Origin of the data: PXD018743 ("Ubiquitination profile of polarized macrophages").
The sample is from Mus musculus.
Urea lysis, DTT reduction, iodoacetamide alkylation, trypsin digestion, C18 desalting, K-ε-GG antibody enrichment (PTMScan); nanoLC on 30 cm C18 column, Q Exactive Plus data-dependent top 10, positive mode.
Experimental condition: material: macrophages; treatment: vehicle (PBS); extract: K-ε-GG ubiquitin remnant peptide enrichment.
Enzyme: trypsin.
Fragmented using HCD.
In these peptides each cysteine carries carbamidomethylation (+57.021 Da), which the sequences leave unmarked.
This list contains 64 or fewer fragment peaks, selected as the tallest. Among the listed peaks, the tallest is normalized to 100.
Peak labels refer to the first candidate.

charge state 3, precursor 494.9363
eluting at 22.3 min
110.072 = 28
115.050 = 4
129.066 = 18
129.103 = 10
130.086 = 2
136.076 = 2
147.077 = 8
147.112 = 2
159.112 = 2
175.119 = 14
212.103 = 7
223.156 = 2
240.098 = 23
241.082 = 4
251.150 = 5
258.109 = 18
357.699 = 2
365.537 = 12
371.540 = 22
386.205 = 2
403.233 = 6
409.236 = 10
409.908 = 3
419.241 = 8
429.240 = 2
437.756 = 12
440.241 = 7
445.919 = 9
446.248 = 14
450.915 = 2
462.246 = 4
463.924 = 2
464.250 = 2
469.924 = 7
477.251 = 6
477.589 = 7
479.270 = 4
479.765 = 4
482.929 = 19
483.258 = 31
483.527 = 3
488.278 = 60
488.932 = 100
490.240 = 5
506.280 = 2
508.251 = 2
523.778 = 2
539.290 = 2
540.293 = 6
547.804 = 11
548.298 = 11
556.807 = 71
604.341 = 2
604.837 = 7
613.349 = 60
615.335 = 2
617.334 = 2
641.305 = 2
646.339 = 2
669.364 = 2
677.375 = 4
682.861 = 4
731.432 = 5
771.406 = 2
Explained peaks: y1 +R at 175.119 | y3 +PF at 419.241 | y6^2 +K[GG]GR at 437.756 | y7^2 +T at 488.278 | y8^2 +H at 556.807 | y8^3 at 371.540 | y9^2 +L at 613.349 | y9^3 at 409.236 | y10^2 +Q at 677.375 | b2 +EQ at 258.109 | b4 +LH at 508.251 | y5-NH3 at 615.335 | y6-NH3^2 at 429.240 | y7-H2O^2 at 479.270 | y7-NH3^2 at 479.765 | y8-H2O^2 at 547.804 | y8-NH3^2 at 548.298 | y9-H2O^2 at 604.341 | y9-NH3^2 at 604.837 | b2-H2O at 240.098 | b2-NH3 at 241.082 | b4-H2O at 490.240 | b8-H2O^2 at 523.778 | precursor-H2O^3 at 488.932 | int(LH-CO) at 223.156 | int(LH) at 251.150 | H immonium at 110.072
Proposed sequence: EQLHTK[GG]GRPFR - 99%
PTMs: a diglycine remnant of ubiquitin on K6
Molecular formula: C64H103N23O18
Precursor error: +1.3 ppm
Explained intensity: 69%
Bond coverage: 7 of 10
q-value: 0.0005
Protein: Paired amphipathic helix protein Sin3b (Sin3b, Q62141)